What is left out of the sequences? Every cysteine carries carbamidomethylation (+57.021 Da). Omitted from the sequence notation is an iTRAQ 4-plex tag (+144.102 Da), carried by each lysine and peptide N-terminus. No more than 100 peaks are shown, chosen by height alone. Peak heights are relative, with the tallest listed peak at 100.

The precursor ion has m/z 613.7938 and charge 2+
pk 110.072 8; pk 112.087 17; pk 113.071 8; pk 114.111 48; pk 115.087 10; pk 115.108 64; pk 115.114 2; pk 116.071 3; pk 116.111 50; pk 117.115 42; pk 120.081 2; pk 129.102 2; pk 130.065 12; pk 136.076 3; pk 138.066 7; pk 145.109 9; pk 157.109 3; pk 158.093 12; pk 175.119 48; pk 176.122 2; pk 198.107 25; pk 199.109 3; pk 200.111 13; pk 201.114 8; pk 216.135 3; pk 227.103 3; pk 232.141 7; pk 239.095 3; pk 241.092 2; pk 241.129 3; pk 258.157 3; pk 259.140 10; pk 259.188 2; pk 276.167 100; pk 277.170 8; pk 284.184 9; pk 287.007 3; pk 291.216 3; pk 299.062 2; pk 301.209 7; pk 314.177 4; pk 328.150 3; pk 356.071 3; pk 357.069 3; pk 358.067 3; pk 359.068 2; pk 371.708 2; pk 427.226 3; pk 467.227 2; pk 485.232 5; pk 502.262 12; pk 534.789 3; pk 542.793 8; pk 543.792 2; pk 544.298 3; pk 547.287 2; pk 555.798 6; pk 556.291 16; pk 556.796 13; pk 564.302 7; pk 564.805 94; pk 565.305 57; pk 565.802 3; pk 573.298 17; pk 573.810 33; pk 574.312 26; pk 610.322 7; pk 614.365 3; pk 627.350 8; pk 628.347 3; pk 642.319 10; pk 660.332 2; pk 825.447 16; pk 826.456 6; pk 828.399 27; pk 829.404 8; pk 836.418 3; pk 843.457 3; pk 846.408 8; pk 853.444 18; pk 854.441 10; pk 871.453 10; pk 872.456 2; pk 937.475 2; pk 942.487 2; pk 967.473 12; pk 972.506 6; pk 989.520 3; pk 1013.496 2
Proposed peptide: RWS(ph)APETR (99%)
PTMs: phosphorylation on S3
Error: +0.3 ppm
Share of listed intensity explained: 66%
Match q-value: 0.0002
Protein's organism: Mus musculus
Precursor neutral mass: 1225.573 Da
Fragment assignments:
112.087 imm. R-NH3
114.111 tag reporter
115.108 tag reporter
115.114 tag reporter
116.111 tag reporter
117.115 tag reporter
145.109 whole tag
157.109 y(1)-H2O
158.093 y(1)-NH3
175.119 y(1)
176.122 y(1) iso1
199.109 PE-CO internal
227.103 PE internal
258.157 y(2)-H2O
259.140 y(2)-NH3
276.167 y(2)
277.170 y(2) iso1
301.209 b(1)
314.177 b(4)-H3PO4^2
328.150 PET internal
427.226 b(6)-H3PO4^2
485.232 y(4)-NH3
502.262 y(4)
564.805 parent-H3PO4^2
565.305 parent-H3PO4^2 iso1
565.802 parent-H3PO4^2 iso2
573.298 y(5)
627.350 b(4)-H3PO4
642.319 y(6)-H3PO4
828.399 y(7)-H3PO4
829.404 y(7)-H3PO4 iso1
853.444 b(6)-H3PO4
854.441 b(6)-H3PO4 iso1

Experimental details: The biological material was derived from Mus musculus. The sample: material: primary astrocytes; extract: singly phosphorylated peptides; fraction: 2. The digestion used trypsin. Measured on Q Exactive.